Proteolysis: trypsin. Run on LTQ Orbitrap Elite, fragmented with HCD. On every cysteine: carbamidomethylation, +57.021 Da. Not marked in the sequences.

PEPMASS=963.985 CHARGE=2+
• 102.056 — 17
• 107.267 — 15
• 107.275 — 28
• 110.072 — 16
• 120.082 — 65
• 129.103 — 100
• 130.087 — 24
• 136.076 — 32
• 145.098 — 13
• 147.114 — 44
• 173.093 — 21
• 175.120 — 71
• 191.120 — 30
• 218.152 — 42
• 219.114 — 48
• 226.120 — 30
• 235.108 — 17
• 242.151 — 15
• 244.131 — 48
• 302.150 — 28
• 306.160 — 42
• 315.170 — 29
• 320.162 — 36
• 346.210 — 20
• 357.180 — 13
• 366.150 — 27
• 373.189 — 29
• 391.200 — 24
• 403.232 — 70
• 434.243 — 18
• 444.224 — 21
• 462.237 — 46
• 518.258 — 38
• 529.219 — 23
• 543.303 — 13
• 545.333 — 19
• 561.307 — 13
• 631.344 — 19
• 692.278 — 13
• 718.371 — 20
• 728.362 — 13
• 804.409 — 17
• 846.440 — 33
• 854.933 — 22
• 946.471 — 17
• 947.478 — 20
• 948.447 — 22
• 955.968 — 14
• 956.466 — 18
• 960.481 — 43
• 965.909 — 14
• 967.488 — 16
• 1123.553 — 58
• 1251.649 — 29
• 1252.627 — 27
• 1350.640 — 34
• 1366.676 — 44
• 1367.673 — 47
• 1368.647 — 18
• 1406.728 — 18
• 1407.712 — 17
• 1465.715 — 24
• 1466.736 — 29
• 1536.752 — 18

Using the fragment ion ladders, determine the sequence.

With m/z 963.985 and charge 2+, the precursor has a neutral mass of 1925.955 Da.

y series (read from the C-terminus; start 19.018, water plus a proton):
y1 147.114: +128.096 = K
y2 218.152: +71.038 = A
y 346.210: +128.058 = perhaps Q, or A + G (order unknown)
y 403.232: +57.022 = G
y 518.258: +115.026 = D
y 631.344: +113.086 = L/I
y 718.371: +87.027 = S
y 846.440: +128.069 = perhaps Q, or A + G (order unknown)
y 960.481: +114.041 = N
y 1123.553: +163.072 = Y
y 1251.649: +128.096 = K
y 1366.676: +115.027 = D
Whole peptide (MH+) minus the last y ion: 560.29 = unidentified residues

b series, read from the N-terminus, starting from a proton (1.007):
b2 219.114: +218.107 = perhaps A + F (order unknown)
b3 320.162: +101.048 = T
b4 391.200: +71.038 = A
b5 462.237: +71.037 = A
b6 561.307: +99.070 = V
b 967.488: +406.181 = unidentified residues

The steps fix [218.107 Da]TAAVDKYN[128.069 Da]SLDG[128.058 Da]AK, where a mass stands for residues that they leave open. L = Leu or Ile.

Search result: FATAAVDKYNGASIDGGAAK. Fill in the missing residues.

The gap of 218.107 is FA, calculated 218.106.
The gap of 128.069 is GA, calculated 128.059.
The gap of 128.058 is GA, calculated 128.059.
The peptide's calculated mass is 1925.948 Da.

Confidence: 99%
Assignments: 120.082: F immonium, 129.103: y1-H2O, 130.087: y1-NH3, 136.076: Y immonium, 145.098: int. AT-CO, 147.114: y1, 173.093: int. AT, 191.120: a2, 218.152: y2, 219.114: b2, 242.151: int. AAV, 244.131: int. DK, 302.150: b3-H2O, 315.170: int. ATAA, 320.162: b3, 346.210: y4, 357.180: int. AAVD, 373.189: b4-H2O, 391.200: b4, 403.232: y5, 434.243: a5, 444.224: b5-H2O, 462.237: b5, 518.258: y6, 543.303: b6-H2O, 561.307: b6, 631.344: y7, 718.371: y8, 804.409: y17^2, 846.440: y10, 854.933: y18^2, 960.481: y11, 967.488: b9, 1123.553: y12, 1251.649: y13, 1366.676: y14, 1367.673: y14 13C